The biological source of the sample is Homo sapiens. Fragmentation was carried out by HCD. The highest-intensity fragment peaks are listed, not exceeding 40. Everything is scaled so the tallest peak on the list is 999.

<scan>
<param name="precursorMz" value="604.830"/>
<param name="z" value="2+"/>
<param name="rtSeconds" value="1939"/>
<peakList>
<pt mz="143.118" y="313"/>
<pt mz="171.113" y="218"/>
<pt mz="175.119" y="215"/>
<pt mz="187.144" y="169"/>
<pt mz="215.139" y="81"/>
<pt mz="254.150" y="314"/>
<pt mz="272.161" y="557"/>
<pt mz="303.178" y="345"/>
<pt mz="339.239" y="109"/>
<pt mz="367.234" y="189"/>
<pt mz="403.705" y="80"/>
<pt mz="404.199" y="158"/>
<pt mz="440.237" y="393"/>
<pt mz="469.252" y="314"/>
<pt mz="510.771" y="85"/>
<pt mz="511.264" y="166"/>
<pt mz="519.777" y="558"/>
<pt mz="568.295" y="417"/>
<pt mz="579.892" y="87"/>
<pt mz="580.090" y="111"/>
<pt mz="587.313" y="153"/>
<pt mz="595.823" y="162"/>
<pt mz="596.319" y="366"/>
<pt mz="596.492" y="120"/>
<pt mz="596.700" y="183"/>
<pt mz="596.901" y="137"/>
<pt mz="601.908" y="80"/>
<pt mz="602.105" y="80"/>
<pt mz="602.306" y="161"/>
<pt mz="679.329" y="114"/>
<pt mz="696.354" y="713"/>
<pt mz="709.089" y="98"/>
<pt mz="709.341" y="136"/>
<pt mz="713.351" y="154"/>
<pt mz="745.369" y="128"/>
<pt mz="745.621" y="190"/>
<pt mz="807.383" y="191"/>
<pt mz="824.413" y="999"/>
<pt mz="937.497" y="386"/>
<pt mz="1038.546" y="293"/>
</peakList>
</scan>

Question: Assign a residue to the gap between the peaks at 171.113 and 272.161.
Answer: They sit 101.048 apart, and that matches threonine (T) (residue mass 101.048).

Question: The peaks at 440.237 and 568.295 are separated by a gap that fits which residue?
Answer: The spacing comes out at 128.058. That corresponds to glutamine (Q), residue mass 128.059.

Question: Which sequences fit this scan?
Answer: GLTLQQQHQR - almost certain, 99%

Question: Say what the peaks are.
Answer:
* 175.119 = y1
* 303.178 = y2
* 440.237 = y3
* 568.295 = y4
* 696.354 = y5
* 824.413 = y6
* 937.497 = y7
* 469.252 = y7++
* 1038.546 = y8
* 519.777 = y8++
* 171.113 = b2
* 272.161 = b3
* 679.329 = y5-NH3
* 807.383 = y6-NH3
* 404.199 = y6-NH3++
* 510.771 = y8-H2O++
* 511.264 = y8-NH3++
* 254.150 = b3-H2O
* 367.234 = b4-H2O
* 143.118 = a2
* 595.823 = precursor-H2O++
* 596.319 = precursor-NH3++
* 187.144 = internal-LT-CO
* 215.139 = internal-LT